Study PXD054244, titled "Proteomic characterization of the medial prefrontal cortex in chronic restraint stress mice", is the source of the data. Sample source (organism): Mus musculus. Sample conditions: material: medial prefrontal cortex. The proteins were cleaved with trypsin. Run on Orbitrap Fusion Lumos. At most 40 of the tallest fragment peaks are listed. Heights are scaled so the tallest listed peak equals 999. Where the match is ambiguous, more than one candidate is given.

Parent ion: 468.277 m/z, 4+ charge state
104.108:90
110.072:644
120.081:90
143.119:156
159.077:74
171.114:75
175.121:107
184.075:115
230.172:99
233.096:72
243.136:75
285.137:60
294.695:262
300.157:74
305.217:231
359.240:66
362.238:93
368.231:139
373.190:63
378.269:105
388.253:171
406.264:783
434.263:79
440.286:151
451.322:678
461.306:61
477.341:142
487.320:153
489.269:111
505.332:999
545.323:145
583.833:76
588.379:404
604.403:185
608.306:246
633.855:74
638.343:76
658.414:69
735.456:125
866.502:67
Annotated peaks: 451.32 y(1) +K[+304.2071]; 588.38 y(2) +H; 294.70 y(2)++; 735.46 y(3) +F; 368.23 y(3)++; 866.50 y(4) +M; 633.86 y(8)++; 406.26 b(1) +[+304.2071]-T; 505.33 b(2) +V; 604.40 b(3) +V; 489.27 y(5)-H2O++; 487.32 b(2)-H2O; 378.27 a(1); 477.34 a(2); 143.12 internal-GI-CO; 159.08 internal-TG; 171.11 internal-GI; 243.14 internal-IE; 285.14 internal-FH; 300.16 internal-GIE; 110.07 imm H; 120.08 imm F; 305.22 cleaved tag
Potential peptides:
1. [+304.2071]-TVVTGIEMFHK[+304.2071] (very strong)
Modifications: a TMTpro tag on the N-terminus and a TMTpro tag on K11
Elemental formula: C73[13C]14H142N16[15N]4O22S
Calculated monoisotopic mass: 1869.0679 Da
Share of listed intensity explained: 76%
Backbone bonds with an ion: 7 of 10
Residues the ladder does not order: T4-E7